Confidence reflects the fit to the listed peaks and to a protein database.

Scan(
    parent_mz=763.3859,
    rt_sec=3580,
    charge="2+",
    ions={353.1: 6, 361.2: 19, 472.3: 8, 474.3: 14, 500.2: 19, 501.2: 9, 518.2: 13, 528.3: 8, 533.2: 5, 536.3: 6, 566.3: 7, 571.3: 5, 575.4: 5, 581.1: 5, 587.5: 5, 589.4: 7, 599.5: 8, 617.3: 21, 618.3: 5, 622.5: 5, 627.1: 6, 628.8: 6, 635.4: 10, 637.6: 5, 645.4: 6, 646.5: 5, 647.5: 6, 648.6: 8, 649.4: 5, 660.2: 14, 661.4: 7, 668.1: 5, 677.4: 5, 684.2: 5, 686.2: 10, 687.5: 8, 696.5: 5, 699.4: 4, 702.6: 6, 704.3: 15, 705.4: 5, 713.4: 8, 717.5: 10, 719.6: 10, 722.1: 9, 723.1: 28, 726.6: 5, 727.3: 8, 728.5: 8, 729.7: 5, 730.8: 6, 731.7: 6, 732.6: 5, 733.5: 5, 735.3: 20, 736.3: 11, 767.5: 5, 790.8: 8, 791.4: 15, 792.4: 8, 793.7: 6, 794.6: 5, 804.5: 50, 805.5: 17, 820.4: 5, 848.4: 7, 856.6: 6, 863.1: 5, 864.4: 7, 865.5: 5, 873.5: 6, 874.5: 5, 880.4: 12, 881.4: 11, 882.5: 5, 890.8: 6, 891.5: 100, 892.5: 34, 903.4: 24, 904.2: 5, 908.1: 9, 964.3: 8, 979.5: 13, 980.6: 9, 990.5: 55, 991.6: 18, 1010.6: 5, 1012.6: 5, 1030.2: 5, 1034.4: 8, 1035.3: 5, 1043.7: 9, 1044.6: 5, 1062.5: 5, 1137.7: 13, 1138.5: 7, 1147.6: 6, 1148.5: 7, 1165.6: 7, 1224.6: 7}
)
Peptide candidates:
  ETASFVSGSWLSVR: 98%
PTMs: none
Monoisotopic mass: 1524.7573 Da
Precursor mass error: -0.0 ppm
Share of listed intensity explained: 43%
Bond coverage: 6 of 13
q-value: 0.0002
Residues the ladder does not order: E1-S4, G8-W10, S12-R14
Assigned peaks:
- 361.2: y(3)
- 474.3: y(4)
- 518.2: b(5)-H2O
- 536.3: b(5)
- 617.3: b(6)-H2O
- 618.3: b(6)-H2O 13C
- 635.4: b(6)
- 704.3: b(7)-H2O
- 705.4: b(7)-H2O 13C
- 804.5: y(7)
- 805.5: y(7) 13C
- 848.4: b(9)-H2O
- 873.5: y(8)-H2O
- 891.5: y(8)
- 892.5: y(8) 13C
- 990.5: y(9)
- 991.6: y(9) 13C
- 1034.4: b(10)-H2O
- 1035.3: b(10)-H2O 13C
- 1137.7: y(10)
- 1138.5: y(10) 13C
- 1147.6: b(11)-H2O
- 1165.6: b(11)

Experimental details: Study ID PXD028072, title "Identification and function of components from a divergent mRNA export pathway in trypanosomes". Sample: Trypanosoma cruzi Dm28c. Recorded for this sample: strain: Dm28c; genotype: wild type. The protease here was trypsin. Acquired on LTQ Orbitrap XL ETD. MS2 resolution: low (0.5 m/z tolerance).